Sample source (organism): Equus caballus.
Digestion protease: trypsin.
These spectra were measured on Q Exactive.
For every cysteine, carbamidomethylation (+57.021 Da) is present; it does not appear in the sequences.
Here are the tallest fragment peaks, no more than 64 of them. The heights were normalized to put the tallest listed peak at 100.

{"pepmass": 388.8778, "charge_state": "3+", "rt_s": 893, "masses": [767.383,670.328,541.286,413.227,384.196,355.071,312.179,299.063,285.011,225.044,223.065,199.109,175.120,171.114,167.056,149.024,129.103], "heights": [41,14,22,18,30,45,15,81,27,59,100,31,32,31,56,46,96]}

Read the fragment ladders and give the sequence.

The neutral mass of the precursor (m/z 388.8778, 3+) is 1163.612 Da.

In the y series, reading runs from the C-terminus and begins at water plus a proton (19.018):
y1 175.120: +156.102 = R
y2 312.179: +137.059 = H
y3 413.227: +101.048 = T
y4 541.286: +128.059 = Q
y5 670.328: +129.042 = E
y6 767.383: +97.055 = P
What remains between the final y ion and the whole peptide (MH+)? 397.24 = a stretch that the mass alone does not identify

These singly charged ions give only part of the sequence: [397.24]PEQTHR.

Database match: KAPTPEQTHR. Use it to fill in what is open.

- KAPT: calculated 397.233, observed 397.24
Peptide mass: 1163.605 Da (calculated).

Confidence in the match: 99%
Annotated peaks: 175.120 is y1, 312.179 is y2, 384.196 is y6++, 413.227 is y3, 541.286 is y4, 670.328 is y5, 767.383 is y6